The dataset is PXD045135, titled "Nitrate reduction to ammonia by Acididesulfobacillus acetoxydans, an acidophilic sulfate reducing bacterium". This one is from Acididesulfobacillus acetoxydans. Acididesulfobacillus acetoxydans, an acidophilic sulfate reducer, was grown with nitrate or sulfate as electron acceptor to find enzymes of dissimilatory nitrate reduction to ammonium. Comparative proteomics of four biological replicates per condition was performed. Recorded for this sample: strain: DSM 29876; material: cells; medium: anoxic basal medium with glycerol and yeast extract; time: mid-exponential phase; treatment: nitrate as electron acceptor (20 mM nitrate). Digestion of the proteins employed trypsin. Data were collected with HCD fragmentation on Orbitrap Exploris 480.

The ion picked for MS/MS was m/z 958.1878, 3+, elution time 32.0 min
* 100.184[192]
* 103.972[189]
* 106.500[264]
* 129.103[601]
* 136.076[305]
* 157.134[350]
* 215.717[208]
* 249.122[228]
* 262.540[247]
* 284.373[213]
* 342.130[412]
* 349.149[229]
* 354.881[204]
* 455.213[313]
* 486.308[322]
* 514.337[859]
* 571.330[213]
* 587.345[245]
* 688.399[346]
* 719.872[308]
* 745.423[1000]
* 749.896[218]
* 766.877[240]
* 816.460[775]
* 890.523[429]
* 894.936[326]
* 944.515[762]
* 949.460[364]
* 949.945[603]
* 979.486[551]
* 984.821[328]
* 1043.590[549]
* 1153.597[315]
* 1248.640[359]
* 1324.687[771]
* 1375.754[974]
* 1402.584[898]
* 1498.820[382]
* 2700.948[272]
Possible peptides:
1) ALTEAPTGLHTALVPDEIVQAGTTPLTR (prob. 0.90)
Chemical formula: C126H210N34O42 | Error: +2.6 ppm | Share of listed intensity explained: 37% | Bond coverage: 8 of 27 | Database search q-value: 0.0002 | From protein: DNA helicase-like protein (DEACI_0032, A0A8S0WR66) | Species: Acididesulfobacillus acetoxydans | Measured neutral mass: 2871.542 Da | Order not fixed by the main ion series: A1-V14, P15-I18, P25-R28
Peaks accounted for: 157.134 is a(2)+, 342.130 is internal-PDE, 455.213 is internal-PDEI, 486.308 is y(4)+, 587.345 is y(5)+, 688.399 is y(6)+, 745.423 is y(7)+, 816.460 is y(8)+, 944.515 is y(9)+, 1043.590 is y(10)+, 1375.754 is b(14)+